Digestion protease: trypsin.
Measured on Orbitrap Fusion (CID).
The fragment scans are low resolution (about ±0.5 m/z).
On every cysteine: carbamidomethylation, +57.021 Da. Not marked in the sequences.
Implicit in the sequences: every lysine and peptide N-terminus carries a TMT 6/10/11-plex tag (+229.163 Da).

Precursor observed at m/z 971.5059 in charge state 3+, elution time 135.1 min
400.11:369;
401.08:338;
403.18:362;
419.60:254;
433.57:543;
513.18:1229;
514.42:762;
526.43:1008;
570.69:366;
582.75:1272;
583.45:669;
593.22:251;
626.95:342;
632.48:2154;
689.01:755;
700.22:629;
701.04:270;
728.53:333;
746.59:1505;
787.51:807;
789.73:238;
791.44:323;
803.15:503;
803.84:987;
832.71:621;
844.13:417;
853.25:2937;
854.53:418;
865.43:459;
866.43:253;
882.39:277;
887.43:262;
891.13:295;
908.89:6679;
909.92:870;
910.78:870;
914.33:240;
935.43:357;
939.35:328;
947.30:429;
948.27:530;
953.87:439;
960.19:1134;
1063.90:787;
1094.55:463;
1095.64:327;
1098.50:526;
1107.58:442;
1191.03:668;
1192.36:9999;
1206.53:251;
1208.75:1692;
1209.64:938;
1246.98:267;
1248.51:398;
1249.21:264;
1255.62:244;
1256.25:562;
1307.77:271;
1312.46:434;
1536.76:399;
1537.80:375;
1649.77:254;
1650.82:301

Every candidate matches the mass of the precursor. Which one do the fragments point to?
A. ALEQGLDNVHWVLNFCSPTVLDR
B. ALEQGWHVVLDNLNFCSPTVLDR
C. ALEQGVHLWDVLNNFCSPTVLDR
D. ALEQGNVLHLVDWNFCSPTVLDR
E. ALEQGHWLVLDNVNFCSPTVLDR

Chosen: E (ALEQGHWLVLDNVNFCSPTVLDR). Per candidate, the matched b and y ions number 15 for A, 18 for B, 15 for C, 13 for D and 24 for E.

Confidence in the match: 0.99
Annotation: y3 = 403.18 | b7++ = 526.43 | b8++ = 582.75 | b9++ = 632.48 | b10++ = 689.01 | b5 = 728.53 | b11++ = 746.59 | y7 = 787.51 | b12++ = 803.84 | b13++ = 853.25 | b6 = 865.43 | b6 iso1 = 866.43 | b16++ = 1063.90 | y9 = 1094.55 | y9 iso1 = 1095.64 | y10 = 1208.75 | y10 iso1 = 1209.64 | b20++ = 1255.62 | y11 = 1307.77 | b21++ = 1312.46 | y13 = 1536.76 | y13 iso1 = 1537.80 | y14 = 1649.77 | y14 iso1 = 1650.82